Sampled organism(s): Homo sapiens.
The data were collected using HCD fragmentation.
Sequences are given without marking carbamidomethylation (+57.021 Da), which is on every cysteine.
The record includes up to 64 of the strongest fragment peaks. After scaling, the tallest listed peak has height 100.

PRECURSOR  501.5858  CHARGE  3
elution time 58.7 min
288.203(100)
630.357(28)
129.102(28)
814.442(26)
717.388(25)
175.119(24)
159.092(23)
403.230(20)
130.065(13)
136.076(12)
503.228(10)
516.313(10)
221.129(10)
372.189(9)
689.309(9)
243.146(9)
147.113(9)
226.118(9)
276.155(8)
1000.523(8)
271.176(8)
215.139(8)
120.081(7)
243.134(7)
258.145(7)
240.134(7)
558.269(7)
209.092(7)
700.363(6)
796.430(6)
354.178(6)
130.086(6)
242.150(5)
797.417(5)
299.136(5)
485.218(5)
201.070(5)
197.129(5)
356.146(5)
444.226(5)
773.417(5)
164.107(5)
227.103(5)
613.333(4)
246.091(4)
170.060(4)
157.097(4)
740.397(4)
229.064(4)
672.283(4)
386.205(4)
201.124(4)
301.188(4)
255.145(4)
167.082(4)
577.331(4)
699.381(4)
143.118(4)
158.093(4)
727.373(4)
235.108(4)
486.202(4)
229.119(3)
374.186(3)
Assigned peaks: y1 (175.119) | y2 (288.203) | y3 (403.230) | y4 (516.313) | y5 (630.357) | y6 (717.388) | y7 (814.442) | y8 (1000.523) | b2 (246.091) | b3 (374.186) | b4 (503.228) | b5 (689.309) | y1-17 (158.093) | y2-17 (271.176) | y3-17 (386.205) | y5-17 (613.333) | y6-18 (699.381) | y6-17 (700.363) | y7-18 (796.430) | y7-17 (797.417) | b2-17 (229.064) | b4-18 (485.218) | b4-17 (486.202) | b5-17 (672.283) | internal LD-28 (201.124) | internal LD (229.119) | internal KE-18 (240.134) | internal NK (243.146) | internal KE (258.145) | internal PSN (299.136) | internal NKE-18 (354.178) | internal NKE (372.189) | internal KEW (444.226) | internal NKEW (558.269) | immonium W (159.092)
Plausible peptides:
1. MNKEWPSNLDLR - 99%
Formula: C65H103N19O20S; Theoretical neutral mass: 1501.7347 Da; Error: +0.5 ppm; Intensity explained: 68%; Source protein: Carbamoyl-phosphate synthase [ammonia], mitochondrial (CPS1, P31327); Order taken from the database: M1-N2